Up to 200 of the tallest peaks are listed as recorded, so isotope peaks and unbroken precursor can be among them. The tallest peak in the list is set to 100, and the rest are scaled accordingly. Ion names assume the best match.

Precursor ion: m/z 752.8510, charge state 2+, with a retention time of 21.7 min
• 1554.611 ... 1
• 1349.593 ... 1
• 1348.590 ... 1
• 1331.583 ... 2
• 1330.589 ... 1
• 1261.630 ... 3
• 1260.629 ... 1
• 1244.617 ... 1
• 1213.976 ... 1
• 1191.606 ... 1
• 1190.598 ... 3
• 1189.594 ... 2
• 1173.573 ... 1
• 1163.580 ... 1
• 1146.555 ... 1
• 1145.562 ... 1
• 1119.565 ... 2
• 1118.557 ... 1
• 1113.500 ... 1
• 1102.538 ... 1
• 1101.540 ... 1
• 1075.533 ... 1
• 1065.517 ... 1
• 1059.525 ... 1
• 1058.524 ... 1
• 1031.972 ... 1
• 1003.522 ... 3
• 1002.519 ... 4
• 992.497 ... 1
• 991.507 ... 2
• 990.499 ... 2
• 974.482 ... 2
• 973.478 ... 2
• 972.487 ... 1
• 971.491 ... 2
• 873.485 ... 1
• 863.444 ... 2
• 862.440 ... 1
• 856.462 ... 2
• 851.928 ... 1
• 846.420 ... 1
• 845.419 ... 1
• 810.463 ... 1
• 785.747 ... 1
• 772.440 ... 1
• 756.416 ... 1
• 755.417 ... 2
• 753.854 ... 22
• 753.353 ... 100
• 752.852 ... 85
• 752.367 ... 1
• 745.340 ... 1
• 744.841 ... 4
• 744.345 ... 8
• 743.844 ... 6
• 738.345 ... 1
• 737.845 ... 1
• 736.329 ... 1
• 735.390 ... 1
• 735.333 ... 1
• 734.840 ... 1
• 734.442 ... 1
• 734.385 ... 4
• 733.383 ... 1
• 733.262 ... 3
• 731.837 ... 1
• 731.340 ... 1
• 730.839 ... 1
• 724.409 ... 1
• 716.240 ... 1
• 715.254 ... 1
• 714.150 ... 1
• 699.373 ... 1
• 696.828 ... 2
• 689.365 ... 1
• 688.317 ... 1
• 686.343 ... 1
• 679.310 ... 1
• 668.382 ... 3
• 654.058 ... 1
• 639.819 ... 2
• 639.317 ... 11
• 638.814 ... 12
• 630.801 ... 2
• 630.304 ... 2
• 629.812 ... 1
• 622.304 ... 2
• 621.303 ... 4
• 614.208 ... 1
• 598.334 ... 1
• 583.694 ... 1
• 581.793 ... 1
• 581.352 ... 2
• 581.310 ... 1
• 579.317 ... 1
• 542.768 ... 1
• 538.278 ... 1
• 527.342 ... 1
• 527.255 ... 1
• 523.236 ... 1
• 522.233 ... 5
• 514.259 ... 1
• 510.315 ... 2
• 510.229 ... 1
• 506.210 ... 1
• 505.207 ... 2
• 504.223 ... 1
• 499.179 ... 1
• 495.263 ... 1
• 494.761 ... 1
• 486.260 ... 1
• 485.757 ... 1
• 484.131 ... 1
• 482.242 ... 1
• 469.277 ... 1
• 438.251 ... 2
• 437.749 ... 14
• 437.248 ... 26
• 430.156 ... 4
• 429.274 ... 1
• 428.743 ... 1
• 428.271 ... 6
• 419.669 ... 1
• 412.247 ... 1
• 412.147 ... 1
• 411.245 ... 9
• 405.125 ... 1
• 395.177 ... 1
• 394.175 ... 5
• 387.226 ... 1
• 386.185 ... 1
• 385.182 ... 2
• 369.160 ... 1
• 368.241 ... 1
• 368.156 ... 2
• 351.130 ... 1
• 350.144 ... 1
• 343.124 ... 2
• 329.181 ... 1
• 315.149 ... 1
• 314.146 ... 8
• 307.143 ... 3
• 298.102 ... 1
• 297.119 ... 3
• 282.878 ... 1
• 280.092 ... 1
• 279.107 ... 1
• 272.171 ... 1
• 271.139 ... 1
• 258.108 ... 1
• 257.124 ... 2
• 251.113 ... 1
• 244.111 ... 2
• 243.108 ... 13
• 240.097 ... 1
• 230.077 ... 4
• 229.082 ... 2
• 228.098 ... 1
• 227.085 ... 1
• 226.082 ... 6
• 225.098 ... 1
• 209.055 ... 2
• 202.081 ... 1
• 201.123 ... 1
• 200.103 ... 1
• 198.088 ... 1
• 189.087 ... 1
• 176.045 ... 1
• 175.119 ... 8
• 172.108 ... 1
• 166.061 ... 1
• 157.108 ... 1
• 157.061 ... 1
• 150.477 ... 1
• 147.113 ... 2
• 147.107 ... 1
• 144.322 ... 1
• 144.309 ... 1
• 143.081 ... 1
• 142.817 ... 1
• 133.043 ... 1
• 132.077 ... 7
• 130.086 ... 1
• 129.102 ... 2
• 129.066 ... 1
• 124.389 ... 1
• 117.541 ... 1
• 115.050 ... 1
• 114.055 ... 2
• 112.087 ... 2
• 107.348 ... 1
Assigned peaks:
m/z 175.119: y1
m/z 428.271: y3
m/z 527.342: y4
m/z 772.440: y7
m/z 873.485: y8
m/z 437.248: y8^2
m/z 494.761: y9^2
m/z 538.278: y10^2
m/z 581.793: y11^2
m/z 638.814: y12^2
m/z 114.055: b1
m/z 229.082: b2
m/z 343.124: b3
m/z 430.156: b4
m/z 733.262: b7
m/z 1330.589: b13
m/z 157.108: y1-H2O
m/z 411.245: y3-NH3
m/z 510.315: y4-NH3
m/z 581.352: y5-NH3
m/z 668.382: y6-NH3
m/z 755.417: y7-NH3
m/z 856.462: y8-NH3
m/z 971.491: y9-NH3
m/z 485.757: y9-H2O^2
m/z 1058.524: y10-NH3
m/z 1145.562: y11-NH3
m/z 629.812: y12-H2O^2
m/z 630.304: y12-NH3^2
m/z 412.147: b4-H2O
m/z 499.179: b5-H2O
m/z 614.208: b6-H2O
m/z 715.254: b7-H2O
m/z 716.240: b7-NH3
m/z 743.844: precursor-H2O^2
m/z 744.345: precursor-NH3^2
m/z 752.852: precursor^2
m/z 189.087: int. TS
m/z 202.081: int. NS
m/z 230.077: int. DN
m/z 112.087: imm(R-NH3)
m/z 412.247: y3-NH3 M+1
m/z 429.274: y3 M+1
m/z 437.749: y8^2 M+1
m/z 438.251: y8^2 M+2
m/z 486.260: y9-H2O^2 M+1
m/z 495.263: y9^2 M+1
m/z 630.801: y12-NH3^2 M+1
m/z 639.317: y12^2 M+1
m/z 639.819: y12^2 M+2
m/z 744.841: precursor-NH3^2 M+1
m/z 745.340: precursor-NH3^2 M+2
m/z 753.353: precursor^2 M+1
m/z 753.854: precursor^2 M+2
m/z 756.416: y7-NH3 M+1
m/z 972.487: y9-NH3 M+1
m/z 1059.525: y10-NH3 M+1
Candidate peptides:
#1 [+42.0106]-ADNSSDTSSAVPRR 99%
Theoretical neutral mass: 1503.6914 Da
Precursor mass error: -2.6 ppm
Explained intensity: 66%
Bond coverage: 10 of 13
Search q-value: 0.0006
Protein: Potassium channel tetramerization domain containing 5 (KCTD5, A0A671W5T2)
Taxon: Sparus aurata
Further peaks fit a co-eluting peptide: NQAAQQQLVQSC[+57.0215]K, charge 2, m/z 751.87; its peaks: y1 147.113, b2 243.108, y2 307.143, b3 314.146, b4 385.182, y3 394.175, y4 522.233, y5 621.303, y6 734.385, y7 862.440, y8 990.499, y9 1118.557, y10 1189.594, y11 1260.629

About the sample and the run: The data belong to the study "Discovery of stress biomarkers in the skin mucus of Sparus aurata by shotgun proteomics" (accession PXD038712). Sample organism: Sparus aurata. Recorded for this sample: material: skin mucus; treatment: hypoxia. Digestion of the proteins employed trypsin. The instrument used was Q Exactive.